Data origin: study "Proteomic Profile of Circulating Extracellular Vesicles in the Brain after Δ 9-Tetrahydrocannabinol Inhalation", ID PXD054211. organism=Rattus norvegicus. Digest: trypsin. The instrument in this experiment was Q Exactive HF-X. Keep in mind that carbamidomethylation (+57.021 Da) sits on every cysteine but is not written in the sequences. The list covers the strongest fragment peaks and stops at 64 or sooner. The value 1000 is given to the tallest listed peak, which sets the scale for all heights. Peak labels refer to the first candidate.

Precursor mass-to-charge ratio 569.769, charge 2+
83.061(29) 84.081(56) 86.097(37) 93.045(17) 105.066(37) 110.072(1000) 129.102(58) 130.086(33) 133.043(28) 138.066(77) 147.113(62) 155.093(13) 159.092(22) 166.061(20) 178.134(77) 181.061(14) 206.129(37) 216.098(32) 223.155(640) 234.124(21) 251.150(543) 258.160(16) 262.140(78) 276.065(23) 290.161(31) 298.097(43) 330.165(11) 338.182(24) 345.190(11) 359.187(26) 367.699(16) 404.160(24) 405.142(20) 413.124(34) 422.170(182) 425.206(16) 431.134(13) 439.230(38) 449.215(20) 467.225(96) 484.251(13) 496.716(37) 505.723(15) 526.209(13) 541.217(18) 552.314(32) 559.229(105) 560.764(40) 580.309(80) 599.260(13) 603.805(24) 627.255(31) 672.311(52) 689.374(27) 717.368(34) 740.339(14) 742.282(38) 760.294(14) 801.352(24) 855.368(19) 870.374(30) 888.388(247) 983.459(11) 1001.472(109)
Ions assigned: 110.072 = imm(H), 223.155 = a2, 251.150 = b2, 888.388 = y7, 422.170 = y3, 1001.472 = y8, 559.229 = y4, 467.225 = b4, 580.309 = b5, 262.140 = y2, 147.113 = y1, 129.102 = y1-H2O, 84.081 = imm(K-NH3), 672.311 = y5, 298.097 = int HC, 560.764 = precursor-H2O²⁺, 439.230 = a4, 86.097 = imm(L/I), 496.716 = b8²⁺, 717.368 = b6, 413.124 = int HCD, 130.086 = y1-NH3, 552.314 = a5, 870.374 = y7-H2O, 133.043 = imm(C(cam)), 689.374 = a6, 359.187 = b6²⁺, 801.352 = y6, 404.160 = y3-H2O, 338.182 = b3, 276.065 = int CD, 405.142 = y3-NH3, 449.215 = b4-H2O, 541.217 = y4-H2O, 526.209 = int LHCD, 330.165 = int LSE, 983.459 = y8-H2O
ID: HLSELHCDK
Confidence in the match: 99%
Mods: only the fixed ones
Elemental formula: C47H75N15O16S
Backbone bonds with an ion: 8 of 8
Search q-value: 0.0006
Peptide ends: one end was not made by the enzyme
Order taken from the database: none